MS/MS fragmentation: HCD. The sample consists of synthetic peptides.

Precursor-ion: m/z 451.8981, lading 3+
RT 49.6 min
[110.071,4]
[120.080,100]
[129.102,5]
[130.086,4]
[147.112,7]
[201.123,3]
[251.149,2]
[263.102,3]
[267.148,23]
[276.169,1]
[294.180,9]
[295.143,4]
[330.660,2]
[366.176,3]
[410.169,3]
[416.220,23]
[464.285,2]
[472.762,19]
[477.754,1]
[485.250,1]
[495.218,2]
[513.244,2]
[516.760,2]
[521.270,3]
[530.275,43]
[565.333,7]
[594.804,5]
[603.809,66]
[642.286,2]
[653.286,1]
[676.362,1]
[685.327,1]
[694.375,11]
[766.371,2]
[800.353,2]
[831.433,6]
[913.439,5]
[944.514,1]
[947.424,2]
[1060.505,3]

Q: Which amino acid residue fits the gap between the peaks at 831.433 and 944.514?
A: Delta = 113.081; match: leucine or isoleucine (L/I) (residue mass 113.084).

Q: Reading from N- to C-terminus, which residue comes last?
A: Lysine [K].

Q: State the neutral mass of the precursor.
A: Result 1352.672 Da; calc: (m/z − 1.00728) × 3.

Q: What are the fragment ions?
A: y1 +K at 147.11, y2 +F at 294.18, y4 +GI at 464.29, y5 +T at 565.33, y6 +E at 694.38, y7 +H at 831.43, y7++ at 416.22, y8 +L at 944.51, y8++ at 472.76, y9++ +D at 530.28, y10++ +F at 603.81, b2 +FF at 295.14, b3 +D at 410.17, b5++ +LH at 330.66, b8 +ETG at 947.42, b9 +I at 1060.51, y1-H2O at 129.10, y1-NH3 at 130.09, y2-H2O at 276.17, y6-H2O at 676.36, y9-H2O++ at 521.27, y10-H2O++ at 594.80, a2 at 267.15, internal LH at 251.15, internal FD at 263.10, internal DLH at 366.18, internal DLHE at 495.22, internal FDLH at 513.24, imm(H) at 110.07, imm(F) at 120.08

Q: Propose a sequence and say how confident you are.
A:
- FFDLHETGIFK 99%

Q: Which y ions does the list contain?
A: y1, y2, y4, y5, y6, y7, y8, y9 and y10.

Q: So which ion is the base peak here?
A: That's imm(F) at m/z 120.080, in other words the immonium ion of phenylalanine.